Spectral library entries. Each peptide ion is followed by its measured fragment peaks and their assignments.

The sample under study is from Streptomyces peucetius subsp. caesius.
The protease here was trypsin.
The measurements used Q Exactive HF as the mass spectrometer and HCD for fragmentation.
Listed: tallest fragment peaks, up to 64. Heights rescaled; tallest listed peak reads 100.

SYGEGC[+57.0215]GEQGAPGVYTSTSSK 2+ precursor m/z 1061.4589
152.685	2	?
187.072	6	internal-GE
201.032	2	?
218.060	6	internal-GC[+57.0215]
223.107	11	a2
226.155	3	?
234.146	5	y2
244.093	4	internal-GEG
251.102	6	b2
254.151	5	internal-PGV
260.162	2	?
261.121	4	?
297.119	3	?
301.512	9	?
308.125	5	b3
315.134	3	?
321.177	10	y3
329.090	4	internal-EGC[+57.0215]-H2O
347.105	4	internal-EGC[+57.0215]
374.136	3	?
386.115	3	?
389.221	3	?
404.123	7	internal-GEGC[+57.0215]
417.212	4	internal-PGVY
422.226	9	y4
450.150	2	?
476.173	3	b5-H2O
509.258	13	y5
532.180	4	?
590.188	4	?
610.306	18	y6
700.235	4	?
773.365	29	y7
929.460	6	y9
930.452	3	?
942.859	3	?
1008.496	7	y10-H2O
1026.511	100	y10
1078.387	4	b11-H2O
1097.544	9	y11
1154.573	26	y12
1265.612	12	y13-NH3
1266.588	6	?
1282.620	6	y13
1411.635	3	?
1468.681	10	y15
1945.435	3	?
2114.537	3	?
Confidence: 0.99

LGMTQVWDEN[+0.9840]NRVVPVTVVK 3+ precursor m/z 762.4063
157.134	17	?
159.092	16	imm W
169.133	20	?
171.113	24	b2
175.118	18	?
195.076	14	?
197.129	17	?
200.140	13	?
201.124	14	?
223.108	18	?
230.114	55	?
233.096	13	?
246.181	71	y2
257.132	15	?
258.144	14	?
272.105	17	internal-GMT-H2O
280.166	52	internal-PVT-H2O
290.117	19	internal-GMT
298.176	17	internal-PVT
301.498	17	?
302.153	17	b3
322.138	13	?
329.180	17	internal-TQV
343.144	17	?
345.251	14	y3
379.234	14	?
385.187	16	b4-H2O
386.201	17	?
387.188	20	?
397.244	13	internal-VPVT
446.299	25	y4
469.290	14	internal-NRVV
496.222	18	?
502.235	13	?
555.855	94	y10++
613.370	15	y11++
642.417	39	y6
648.335	100	?
650.328	18	?
677.883	35	y12++
735.401	17	y13++
747.374	14	?
783.355	19	?
828.442	53	y14++
865.526	17	?
877.967	27	y15++
878.480	44	?
898.974	14	?
899.482	20	?
933.492	16	y16-NH3++
941.469	17	?
942.000	15	y16++
942.490	19	?
992.520	18	y17++
1014.470	24	?
1030.523	13	?
1110.687	27	y10
1111.708	15	?
1113.526	18	?
1129.551	14	?
1149.639	30	?
1342.629	14	?
1410.689	16	?
1509.756	15	?
Confidence: 0.95